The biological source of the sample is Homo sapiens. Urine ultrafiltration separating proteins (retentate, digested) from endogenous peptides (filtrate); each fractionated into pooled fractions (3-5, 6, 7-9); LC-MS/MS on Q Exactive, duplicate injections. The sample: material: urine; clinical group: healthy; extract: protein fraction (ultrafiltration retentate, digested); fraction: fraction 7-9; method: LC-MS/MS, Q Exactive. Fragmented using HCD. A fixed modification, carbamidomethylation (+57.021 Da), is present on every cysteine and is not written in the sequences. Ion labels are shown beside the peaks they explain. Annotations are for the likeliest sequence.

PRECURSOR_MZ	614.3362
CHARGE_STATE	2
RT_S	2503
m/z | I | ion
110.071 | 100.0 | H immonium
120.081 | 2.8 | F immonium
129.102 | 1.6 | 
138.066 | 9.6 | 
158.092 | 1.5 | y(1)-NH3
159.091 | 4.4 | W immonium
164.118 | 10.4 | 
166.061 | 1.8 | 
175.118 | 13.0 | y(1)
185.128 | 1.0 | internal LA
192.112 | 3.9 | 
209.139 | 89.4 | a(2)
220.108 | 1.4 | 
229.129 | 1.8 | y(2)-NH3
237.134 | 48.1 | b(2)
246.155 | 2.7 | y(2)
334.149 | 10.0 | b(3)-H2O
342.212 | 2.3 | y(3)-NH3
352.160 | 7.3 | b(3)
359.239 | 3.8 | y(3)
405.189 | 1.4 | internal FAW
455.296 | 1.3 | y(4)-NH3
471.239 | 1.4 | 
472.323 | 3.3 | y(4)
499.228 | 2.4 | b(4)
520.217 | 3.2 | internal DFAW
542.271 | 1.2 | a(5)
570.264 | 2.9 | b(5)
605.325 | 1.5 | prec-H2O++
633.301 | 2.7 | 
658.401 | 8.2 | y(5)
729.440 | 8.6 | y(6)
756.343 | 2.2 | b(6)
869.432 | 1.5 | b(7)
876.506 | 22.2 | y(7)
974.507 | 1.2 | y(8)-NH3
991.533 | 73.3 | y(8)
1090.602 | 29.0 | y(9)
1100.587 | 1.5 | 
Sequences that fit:
- HVDFAWILAR 99%
Modified residues: none
Monoisotopic mass: 1226.6560 Da
Matched intensity: 93%
Cleavages seen: 9 of 9
Source protein: Apolipoprotein D (APOD, P05090)
Species: Homo sapiens
Measured neutral mass: 1226.658 Da